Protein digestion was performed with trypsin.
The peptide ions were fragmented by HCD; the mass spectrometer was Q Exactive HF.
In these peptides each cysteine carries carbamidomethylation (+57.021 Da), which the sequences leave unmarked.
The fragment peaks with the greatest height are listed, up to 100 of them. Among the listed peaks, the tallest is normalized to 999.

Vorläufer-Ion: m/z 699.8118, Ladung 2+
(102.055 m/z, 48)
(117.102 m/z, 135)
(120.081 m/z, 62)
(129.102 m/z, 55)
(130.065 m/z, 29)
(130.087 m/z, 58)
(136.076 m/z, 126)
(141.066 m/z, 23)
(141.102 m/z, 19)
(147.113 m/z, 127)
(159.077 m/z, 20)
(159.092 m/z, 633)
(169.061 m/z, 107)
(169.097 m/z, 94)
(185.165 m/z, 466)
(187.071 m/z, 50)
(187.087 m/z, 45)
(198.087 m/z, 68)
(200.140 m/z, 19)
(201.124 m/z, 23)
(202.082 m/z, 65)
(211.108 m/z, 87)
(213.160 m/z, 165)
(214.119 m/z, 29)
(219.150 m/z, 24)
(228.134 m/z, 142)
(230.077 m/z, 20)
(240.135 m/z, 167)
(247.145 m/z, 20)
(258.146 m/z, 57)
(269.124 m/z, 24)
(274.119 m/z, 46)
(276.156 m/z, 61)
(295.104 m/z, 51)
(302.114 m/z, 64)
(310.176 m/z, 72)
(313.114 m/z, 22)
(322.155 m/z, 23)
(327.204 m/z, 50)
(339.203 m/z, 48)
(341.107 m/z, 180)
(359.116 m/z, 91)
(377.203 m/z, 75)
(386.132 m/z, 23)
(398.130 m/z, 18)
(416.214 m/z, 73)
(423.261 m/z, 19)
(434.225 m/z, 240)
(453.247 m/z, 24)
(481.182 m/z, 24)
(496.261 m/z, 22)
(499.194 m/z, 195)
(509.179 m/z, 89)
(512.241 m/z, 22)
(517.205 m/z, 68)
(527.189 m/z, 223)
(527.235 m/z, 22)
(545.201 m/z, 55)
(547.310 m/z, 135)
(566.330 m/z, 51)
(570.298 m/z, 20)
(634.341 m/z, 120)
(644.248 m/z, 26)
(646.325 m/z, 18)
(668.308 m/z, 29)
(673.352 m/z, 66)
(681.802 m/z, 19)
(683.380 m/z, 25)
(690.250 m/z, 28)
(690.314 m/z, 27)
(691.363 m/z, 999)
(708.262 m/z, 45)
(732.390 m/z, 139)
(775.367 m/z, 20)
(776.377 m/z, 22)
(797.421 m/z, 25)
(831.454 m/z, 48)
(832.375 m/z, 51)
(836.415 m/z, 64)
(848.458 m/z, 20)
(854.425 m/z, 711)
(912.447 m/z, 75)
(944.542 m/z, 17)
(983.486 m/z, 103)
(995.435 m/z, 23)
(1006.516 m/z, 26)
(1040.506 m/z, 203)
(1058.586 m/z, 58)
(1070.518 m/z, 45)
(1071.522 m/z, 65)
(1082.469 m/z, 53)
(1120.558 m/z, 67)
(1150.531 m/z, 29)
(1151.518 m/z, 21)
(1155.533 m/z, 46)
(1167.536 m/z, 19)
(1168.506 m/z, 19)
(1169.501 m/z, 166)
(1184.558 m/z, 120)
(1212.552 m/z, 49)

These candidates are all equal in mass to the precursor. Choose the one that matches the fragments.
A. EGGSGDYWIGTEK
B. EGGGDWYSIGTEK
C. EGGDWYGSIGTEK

The answer is C.

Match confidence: 99%
Assigned peaks: 102.055 [a1+]; 129.102 [y1-H2O+]; 130.087 [y1-NH3+]; 136.076 [immonium Y]; 147.113 [y1+]; 159.077 [a2+]; 159.092 [immonium W]; 169.061 [b2-H2O+]; 187.071 [b2+]; 201.124 [int(SI)]; 230.077 [int(GGD)]; 258.146 [y2-H2O+]; 274.119 [int(DW-CO)]; 276.156 [y2+]; 302.114 [int(DW)]; 341.107 [b4-H2O+]; 359.116 [b4+]; 377.203 [y3+]; 416.214 [y4-H2O+]; 434.225 [y4+]; 512.241 [y9-NH3++]; 517.205 [a5+]; 527.189 [b5-H2O+]; 545.201 [b5+]; 547.310 [y5+]; 634.341 [y6+]; 673.352 [y7-H2O+]; 690.250 [b6-H2O+]; 691.363 [y7+]; 708.262 [b6+]; 836.415 [y8-H2O+]; 854.425 [y8+]; 1040.506 [y9+]; 1155.533 [y10+]; 1212.552 [y11+]
Probable co-eluting peptide: LVNSADNLM(ox)IYK (2+), giving 213.160 [b2+]; 310.176 [y2+]; 327.204 [b3+]; 423.261 [y3+]; 570.298 [y4+]; 683.380 [y5+]; 797.421 [y6+]; 912.447 [y7+]; 983.486 [y8+]; 1070.518 [y9+]; 1184.558 [y10+]